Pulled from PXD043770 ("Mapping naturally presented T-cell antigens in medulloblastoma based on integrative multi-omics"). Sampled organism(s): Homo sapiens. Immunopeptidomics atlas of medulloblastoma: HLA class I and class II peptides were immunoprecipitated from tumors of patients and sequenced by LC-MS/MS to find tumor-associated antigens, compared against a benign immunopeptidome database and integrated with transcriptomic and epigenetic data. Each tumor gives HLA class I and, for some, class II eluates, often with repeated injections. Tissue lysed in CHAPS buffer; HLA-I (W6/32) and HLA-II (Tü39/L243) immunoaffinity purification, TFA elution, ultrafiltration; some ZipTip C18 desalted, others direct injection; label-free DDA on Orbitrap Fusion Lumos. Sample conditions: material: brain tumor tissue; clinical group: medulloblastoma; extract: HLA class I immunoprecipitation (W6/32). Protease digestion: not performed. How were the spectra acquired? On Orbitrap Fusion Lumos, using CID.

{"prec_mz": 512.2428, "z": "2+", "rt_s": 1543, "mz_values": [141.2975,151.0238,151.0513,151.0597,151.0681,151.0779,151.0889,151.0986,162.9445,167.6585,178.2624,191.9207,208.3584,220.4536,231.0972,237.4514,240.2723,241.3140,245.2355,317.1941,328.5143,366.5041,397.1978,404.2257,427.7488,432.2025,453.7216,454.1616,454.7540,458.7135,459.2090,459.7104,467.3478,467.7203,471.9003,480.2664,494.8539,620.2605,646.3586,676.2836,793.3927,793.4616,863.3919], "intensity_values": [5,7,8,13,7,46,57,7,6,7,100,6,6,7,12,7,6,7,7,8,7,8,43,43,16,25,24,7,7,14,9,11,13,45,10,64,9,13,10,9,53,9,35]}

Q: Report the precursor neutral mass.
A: In daltons, 1022.471, from (m/z − 1.00728) × 2.

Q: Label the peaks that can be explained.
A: 317.1941 -> y3, 404.2257 -> y4, 646.3586 -> y6, 793.3927 -> y7, 397.1978 -> y7(2+), 231.0972 -> b2, 620.2605 -> b5, 863.3919 -> b7, 432.2025 -> b7(2+), 467.7203 -> b8(2+), 458.7135 -> b8-H2O(2+), 459.2090 -> b8-NH3(2+)

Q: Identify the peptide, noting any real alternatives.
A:
* TEM[Oxidation]EISRAA, 99%

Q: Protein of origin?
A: Huntingtin-interacting protein K (HYPK, Q9NX55), residues 92 to 100.